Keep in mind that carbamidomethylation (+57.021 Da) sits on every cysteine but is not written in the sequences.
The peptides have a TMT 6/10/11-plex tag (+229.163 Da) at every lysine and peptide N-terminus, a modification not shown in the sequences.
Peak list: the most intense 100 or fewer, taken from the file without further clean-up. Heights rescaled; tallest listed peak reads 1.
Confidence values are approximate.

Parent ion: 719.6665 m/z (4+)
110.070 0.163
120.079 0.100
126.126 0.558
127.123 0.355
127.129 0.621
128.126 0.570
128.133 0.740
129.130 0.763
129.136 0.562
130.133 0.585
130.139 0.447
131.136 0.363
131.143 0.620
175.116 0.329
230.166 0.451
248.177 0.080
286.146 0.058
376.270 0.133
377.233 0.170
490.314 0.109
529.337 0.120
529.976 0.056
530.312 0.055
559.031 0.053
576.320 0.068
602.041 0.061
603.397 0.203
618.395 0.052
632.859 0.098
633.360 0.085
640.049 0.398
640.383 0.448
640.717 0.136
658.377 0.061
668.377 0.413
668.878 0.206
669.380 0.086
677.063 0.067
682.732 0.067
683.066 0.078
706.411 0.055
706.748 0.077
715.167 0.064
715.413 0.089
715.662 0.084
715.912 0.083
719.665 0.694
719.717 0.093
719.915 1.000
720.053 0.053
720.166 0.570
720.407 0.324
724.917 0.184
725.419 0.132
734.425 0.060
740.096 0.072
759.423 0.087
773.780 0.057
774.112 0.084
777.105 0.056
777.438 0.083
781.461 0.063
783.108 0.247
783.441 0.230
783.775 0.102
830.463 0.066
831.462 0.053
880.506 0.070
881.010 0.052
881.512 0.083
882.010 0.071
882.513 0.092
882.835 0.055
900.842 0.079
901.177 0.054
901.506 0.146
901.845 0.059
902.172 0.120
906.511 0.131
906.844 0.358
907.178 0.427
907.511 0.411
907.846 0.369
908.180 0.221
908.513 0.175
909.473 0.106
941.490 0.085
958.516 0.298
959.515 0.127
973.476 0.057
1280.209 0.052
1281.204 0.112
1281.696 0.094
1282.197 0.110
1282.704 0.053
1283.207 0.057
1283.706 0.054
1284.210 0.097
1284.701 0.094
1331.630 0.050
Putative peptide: FLLINKKEEDQATEILQR
Probability correct: 0.99
Calculated monoisotopic mass: 2874.6787 Da; Backbone bonds with an ion: 10 of 17; From protein: Solute carrier family 2, facilitated glucose transporter member 3 (Slc2a3, P32037); Residues: 211-228; Protein's organism: Mus musculus; Residues the ladder does not order: I4-K7, E8-D10, I15-Q17
Assignments: 120.079 [immonium F], 126.126 [tag reporter], 127.123 [tag reporter], 127.129 [tag reporter], 128.126 [tag reporter], 128.133 [tag reporter], 129.130 [tag reporter], 129.136 [tag reporter], 130.133 [tag reporter], 130.139 [tag reporter], 131.136 [tag reporter], 131.143 [tag reporter], 175.116 [y1], 230.166 [whole tag], 286.146 [y2-NH3], 377.233 [b1], 490.314 [b2], 529.337 [y4], 603.397 [b3], 640.049 [b10^3], 640.383 [b10^3 13C], 640.717 [b10^3 13C2], 658.377 [y5], 682.732 [b11^3], 683.066 [b11^3 13C], 706.411 [b12^3], 706.748 [b12^3 13C], 715.167 [precursor-H2O^4], 715.413 [precursor-NH3^4], 715.662 [precursor-NH3^4 13C], 715.912 [precursor-NH3^4 13C2], 719.665 [precursor^4], 719.915 [precursor^4 13C], 720.166 [precursor^4 13C2], 740.096 [b13^3], 759.423 [y6], 783.108 [b14^3], 783.441 [b14^3 13C], 783.775 [b14^3 13C2], 830.463 [y7], 831.462 [y7 13C], 941.490 [y8-NH3], 958.516 [y8], 959.515 [y8 13C], 1331.630 [y11]

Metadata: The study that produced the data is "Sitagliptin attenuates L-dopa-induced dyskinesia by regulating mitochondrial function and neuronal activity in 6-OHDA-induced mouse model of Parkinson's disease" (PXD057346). Sample organism: Mus musculus. Experimental condition: run type: fraction series; material: striatum; mixed conditions: vehicle + L-dopa and sitagliptin + L-dopa; fraction: fraction 01. The digesting enzyme was trypsin. Fragmentation: HCD; instrument: Orbitrap Exploris 240.